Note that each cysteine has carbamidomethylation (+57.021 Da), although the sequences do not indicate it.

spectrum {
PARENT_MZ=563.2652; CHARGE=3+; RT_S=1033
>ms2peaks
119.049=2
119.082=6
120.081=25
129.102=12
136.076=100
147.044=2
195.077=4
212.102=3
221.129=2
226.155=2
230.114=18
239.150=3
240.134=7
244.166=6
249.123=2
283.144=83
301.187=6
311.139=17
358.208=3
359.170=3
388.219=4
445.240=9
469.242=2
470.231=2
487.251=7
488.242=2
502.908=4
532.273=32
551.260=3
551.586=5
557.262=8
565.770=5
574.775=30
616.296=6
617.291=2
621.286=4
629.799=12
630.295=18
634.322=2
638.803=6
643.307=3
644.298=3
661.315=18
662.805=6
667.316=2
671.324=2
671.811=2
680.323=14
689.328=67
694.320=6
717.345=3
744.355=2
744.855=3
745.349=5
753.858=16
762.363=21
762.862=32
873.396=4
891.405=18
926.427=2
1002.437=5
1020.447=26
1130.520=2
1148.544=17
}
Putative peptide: YFTQKEETESGSGPK
Estimated probability: 99%
Modified residues: none | Chemical formula: C73H110N18O28 | Theoretical neutral mass: 1686.7737 Da | Cleavages seen: 13 of 14 | Neutral mass: 1686.774 Da | Stretches of unproven order: P14-K15
Ions assigned:
136.076: imm(Y)
283.144: a2
689.328: y13++
532.273: y6
762.862: y14++
574.775: y11++
1020.447: y10
120.081: imm(F)
762.363: y8
230.114: TQ internal
661.315: y7
891.405: y9
630.295: y12-NH3++
1148.544: y11
311.139: b2
753.858: y14-H2O++
680.323: y13-H2O++
629.799: y12-H2O++
129.102: y1-H2O
445.240: y5
557.262: precursor-H2O+++
487.251: TQKE internal
301.187: y3
244.166: y2
638.803: y12++
1002.437: y10-H2O
565.770: y11-H2O++
388.219: y4
873.396: y9-H2O
643.307: y7-H2O
212.102: TQ-H2O internal
358.208: TQK internal
926.427: b7
226.155: y2-H2O
221.129: FT-CO internal
249.123: FT internal
744.355: y8-H2O

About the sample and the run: Spectra were acquired by HCD fragmentation. The sample consists of synthetic peptides.